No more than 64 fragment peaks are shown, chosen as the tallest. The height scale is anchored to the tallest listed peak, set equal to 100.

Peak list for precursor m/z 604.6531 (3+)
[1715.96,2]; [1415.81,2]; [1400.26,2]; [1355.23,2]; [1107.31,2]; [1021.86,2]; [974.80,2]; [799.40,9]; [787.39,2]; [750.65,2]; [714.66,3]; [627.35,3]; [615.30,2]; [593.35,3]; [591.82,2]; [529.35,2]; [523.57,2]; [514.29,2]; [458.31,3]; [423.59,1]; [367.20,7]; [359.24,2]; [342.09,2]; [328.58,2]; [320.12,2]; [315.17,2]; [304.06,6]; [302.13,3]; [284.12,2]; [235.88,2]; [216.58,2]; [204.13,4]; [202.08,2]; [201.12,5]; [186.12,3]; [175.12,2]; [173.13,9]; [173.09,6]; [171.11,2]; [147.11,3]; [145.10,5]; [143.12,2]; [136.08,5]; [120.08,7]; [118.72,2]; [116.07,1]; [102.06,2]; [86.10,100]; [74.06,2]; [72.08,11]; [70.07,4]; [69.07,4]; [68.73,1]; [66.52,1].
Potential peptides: {"ATEVLSDAIIGDFLYGK": "confident, 99%"}
Modifications: none
Chemical formula: C83H130N18O27
Calculated mass: 1810.9353 Da
Error: +1.2 ppm
Matched intensity: 75%
Backbone bonds with an ion: 9 of 16
From protein: Presequence protease, mitochondrial (CNAG_01339, J9VMX9)
Position in protein: 439-455
Precursor neutral mass: 1810.937 Da
Order taken from the database: A1-T2, V4-L5, S6-A8, G11-D12, F13-L14
Marked peaks: imm(L/I) (86.10); imm(V) (72.08); LS-CO internal (173.13); y7 (799.40); imm(F) (120.08); y3 (367.20); b2 (173.09); LS internal (201.12); a2 (145.10); imm(Y) (136.08); y2 (204.13); b3 (302.13); y1 (147.11); y2-H2O (186.12); y5 (627.35); GDF internal (320.12); b3-H2O (284.12); IG internal (171.11); b8 (787.39); y1²⁺ (74.06); b5 (514.29); IG-CO internal (143.12); imm(E) (102.06)

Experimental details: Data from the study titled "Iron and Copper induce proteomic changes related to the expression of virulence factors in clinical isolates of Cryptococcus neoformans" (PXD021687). The material is from Cryptococcus neoformans VNI. Protein digestion was performed with trypsin. Instrument of acquisition: Q Exactive HF.